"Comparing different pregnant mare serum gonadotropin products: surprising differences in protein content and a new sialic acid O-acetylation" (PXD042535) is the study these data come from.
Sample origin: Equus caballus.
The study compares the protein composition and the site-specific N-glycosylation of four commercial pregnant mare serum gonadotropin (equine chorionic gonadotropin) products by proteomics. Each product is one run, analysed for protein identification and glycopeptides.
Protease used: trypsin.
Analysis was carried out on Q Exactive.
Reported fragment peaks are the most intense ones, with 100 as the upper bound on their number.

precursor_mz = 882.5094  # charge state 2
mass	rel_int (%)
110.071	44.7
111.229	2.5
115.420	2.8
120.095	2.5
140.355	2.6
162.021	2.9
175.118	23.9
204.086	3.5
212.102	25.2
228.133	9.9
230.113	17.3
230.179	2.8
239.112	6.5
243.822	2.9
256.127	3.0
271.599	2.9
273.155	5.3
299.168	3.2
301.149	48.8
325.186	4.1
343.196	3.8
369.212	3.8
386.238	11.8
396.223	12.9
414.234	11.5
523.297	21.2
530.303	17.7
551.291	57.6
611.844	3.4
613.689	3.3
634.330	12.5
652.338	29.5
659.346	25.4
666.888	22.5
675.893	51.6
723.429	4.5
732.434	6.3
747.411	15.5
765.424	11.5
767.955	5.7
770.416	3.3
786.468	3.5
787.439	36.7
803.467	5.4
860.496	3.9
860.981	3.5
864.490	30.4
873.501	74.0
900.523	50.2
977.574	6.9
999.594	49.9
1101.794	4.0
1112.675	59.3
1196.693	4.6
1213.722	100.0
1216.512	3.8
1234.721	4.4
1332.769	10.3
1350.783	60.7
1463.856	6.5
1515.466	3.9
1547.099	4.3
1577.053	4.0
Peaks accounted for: 1213.722 is y10, 873.501 is parent-H2O++, 1350.783 is y11, 1112.675 is y9, 551.291 is b6, 675.893 is y11++, 900.523 is y7, 999.594 is y8, 301.149 is b4, 110.071 is immonium H, 787.439 is y6, 864.490 is b9, 652.338 is b7, 659.346 is y5, 212.102 is b3-H2O, 175.118 is y1, 666.888 is y11-H2O++, 523.297 is a6, 530.303 is y4, 230.113 is b3, 747.411 is b8-H2O, 396.223 is b5-H2O, 634.330 is b7-H2O, 386.238 is a5, 414.234 is b5, 765.424 is b8, 1332.769 is y11-H2O, 977.574 is b10, 239.112 is internal-HT, 1463.856 is y12, 732.434 is y12++, 767.955 is y13++, 803.467 is y14++, 273.155 is a4, 1196.693 is y10-NH3, 723.429 is y12-H2O++, 1234.721 is b12, 343.196 is internal-SAAL, 770.416 is y6-NH3
Ranking:
- ASAALHTLVLKENQLR (0.99)
Elemental formula: C77H134N24O23; Mass error: -0.6 ppm; Share of listed intensity explained: 92%; Cleavages seen: 12 of 15; Measured neutral mass: 1763.004 Da